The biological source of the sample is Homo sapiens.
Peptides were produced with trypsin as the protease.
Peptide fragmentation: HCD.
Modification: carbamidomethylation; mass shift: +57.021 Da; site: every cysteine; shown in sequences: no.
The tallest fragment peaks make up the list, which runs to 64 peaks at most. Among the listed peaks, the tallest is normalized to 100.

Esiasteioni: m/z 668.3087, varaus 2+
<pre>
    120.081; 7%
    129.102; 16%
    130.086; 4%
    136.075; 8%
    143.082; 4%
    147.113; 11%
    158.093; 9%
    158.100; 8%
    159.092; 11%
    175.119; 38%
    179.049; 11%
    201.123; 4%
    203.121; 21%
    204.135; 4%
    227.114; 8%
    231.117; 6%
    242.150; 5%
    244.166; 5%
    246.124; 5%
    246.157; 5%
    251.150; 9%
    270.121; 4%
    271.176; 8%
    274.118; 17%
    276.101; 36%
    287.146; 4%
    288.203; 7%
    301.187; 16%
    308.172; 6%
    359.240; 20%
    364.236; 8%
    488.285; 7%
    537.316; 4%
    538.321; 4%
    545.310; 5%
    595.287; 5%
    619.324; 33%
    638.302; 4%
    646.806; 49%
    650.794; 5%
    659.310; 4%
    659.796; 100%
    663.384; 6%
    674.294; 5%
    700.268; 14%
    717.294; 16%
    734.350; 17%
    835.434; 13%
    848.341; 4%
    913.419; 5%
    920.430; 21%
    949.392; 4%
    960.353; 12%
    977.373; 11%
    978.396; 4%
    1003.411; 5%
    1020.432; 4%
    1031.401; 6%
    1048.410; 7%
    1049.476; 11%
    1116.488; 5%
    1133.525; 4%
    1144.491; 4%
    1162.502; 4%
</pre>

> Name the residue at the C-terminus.
R (arginine).

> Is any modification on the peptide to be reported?
Yes. To be listed: carbamylation on the N-terminus.

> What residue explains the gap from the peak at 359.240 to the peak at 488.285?
Difference 129.045, in line with glutamate (E) (residue mass 129.043).

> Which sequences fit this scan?
(carb)-SREWDMEALR
Estimated probability: 99%

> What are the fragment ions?
* 158.093 = y1-NH3
* 159.092 = imm(W)
* 175.119 = y1
* 270.121 = b2-NH3
* 271.176 = y2-NH3
* 287.146 = b2
* 288.203 = y2
* 359.240 = y3
* 488.285 = y4
* 619.324 = y5
* 659.310 = precursor-H2O^2+
* 659.796 = precursor-NH3^2+
* 700.268 = b5-NH3
* 717.294 = b5
* 734.350 = y6
* 848.341 = b6
* 920.430 = y7
* 960.353 = b7-NH3
* 977.373 = b7
* 1048.410 = b8
* 1049.476 = y8